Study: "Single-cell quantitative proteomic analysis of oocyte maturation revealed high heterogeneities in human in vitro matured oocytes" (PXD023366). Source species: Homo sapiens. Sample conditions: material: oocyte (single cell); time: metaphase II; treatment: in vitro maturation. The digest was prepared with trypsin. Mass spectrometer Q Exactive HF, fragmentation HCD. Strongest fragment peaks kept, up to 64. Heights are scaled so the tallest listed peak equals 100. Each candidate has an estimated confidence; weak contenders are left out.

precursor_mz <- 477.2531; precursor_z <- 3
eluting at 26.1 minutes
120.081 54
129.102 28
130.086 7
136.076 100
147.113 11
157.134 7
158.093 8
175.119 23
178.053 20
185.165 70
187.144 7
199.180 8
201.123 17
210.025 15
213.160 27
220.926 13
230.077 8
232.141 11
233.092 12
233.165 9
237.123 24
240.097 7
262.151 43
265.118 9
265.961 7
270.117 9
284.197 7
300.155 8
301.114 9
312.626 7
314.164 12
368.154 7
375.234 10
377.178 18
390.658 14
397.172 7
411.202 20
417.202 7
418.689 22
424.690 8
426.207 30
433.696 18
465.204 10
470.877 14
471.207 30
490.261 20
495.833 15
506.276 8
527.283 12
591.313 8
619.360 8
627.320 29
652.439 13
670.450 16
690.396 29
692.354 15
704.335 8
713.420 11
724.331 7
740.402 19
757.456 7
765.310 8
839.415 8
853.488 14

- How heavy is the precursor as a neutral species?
  Taking the proton mass 1.00728 off the m/z and then multiplying by 3 gives 1428.737 Da.

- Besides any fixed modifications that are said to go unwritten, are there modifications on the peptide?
  Modifications to report: none.

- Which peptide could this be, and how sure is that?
  YNDALLIHDTVR
ID confidence: 0.99
Not ruled out: -

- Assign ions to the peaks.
  136.076 -> immonium Y, 158.093 -> y1-NH3, 175.119 -> y1, 237.123 -> y4-NH3++, 300.155 -> int. DAL, 301.114 -> int. NDA, 314.164 -> y5++, 375.234 -> y3, 490.261 -> y4, 627.320 -> y5, 740.402 -> y6, 853.488 -> y7

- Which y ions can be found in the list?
  y1, y3, y4, y5, y6 and y7.

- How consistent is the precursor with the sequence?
  The calculated m/z equals 477.2527; accordingly, the error equals +0.9 ppm.